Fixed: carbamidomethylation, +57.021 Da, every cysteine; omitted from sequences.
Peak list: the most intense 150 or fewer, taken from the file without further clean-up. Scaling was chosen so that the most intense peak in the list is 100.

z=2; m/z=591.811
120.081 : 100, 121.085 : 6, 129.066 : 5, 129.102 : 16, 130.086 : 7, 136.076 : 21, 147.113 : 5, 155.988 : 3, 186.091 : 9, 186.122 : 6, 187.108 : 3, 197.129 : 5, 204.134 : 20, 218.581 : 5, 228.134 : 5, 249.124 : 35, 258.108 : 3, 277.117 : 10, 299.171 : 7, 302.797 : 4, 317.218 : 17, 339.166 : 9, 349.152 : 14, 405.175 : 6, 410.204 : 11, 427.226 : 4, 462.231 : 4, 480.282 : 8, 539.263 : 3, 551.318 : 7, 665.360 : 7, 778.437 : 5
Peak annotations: 120.08 is immonium F, 121.09 is immonium F iso1, 129.10 is y1-H2O, 130.09 is y1-NH3, 136.08 is immonium Y, 147.11 is y1, 186.12 is y2-H2O, 187.11 is y2-NH3, 204.13 is y2, 228.13 is internal LN, 249.12 is a2, 258.11 is internal EQ, 277.12 is b2, 299.17 is internal LNA, 317.22 is y3, 349.15 is internal NAY, 405.18 is b3, 427.23 is internal QLNA, 462.23 is internal LNAY, 480.28 is y4, 551.32 is y5, 665.36 is y6, 778.44 is y7
Possible sequences:
#1 FEQLNAYLGK 0.99
Formula: C55H83N13O16
Cleavages seen: 8 of 9
Protein match: Peptidase S53 domain-containing protein (PROFUN_10563, A0A2P6N6U7)
Organism: Planoprotostelium fungivorum
Precursor neutral mass: 1181.607 Da
Order taken from the database: F1-E2

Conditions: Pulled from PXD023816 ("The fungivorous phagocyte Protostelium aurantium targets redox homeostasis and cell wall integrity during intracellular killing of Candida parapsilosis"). Organisms in this study: Lodderomyces parapsilosis and Planoprotostelium fungivorum. Conditions of this sample: material: amoeba trophozoite cytoplasmic granules; medium: 2 mM phosphate buffer with Candida parapsilosis as food; extract: 2% acetic acid extract of membrane pellet, 10 kDa concentrated. The digestion used trypsin. Acquired on Q Exactive HF.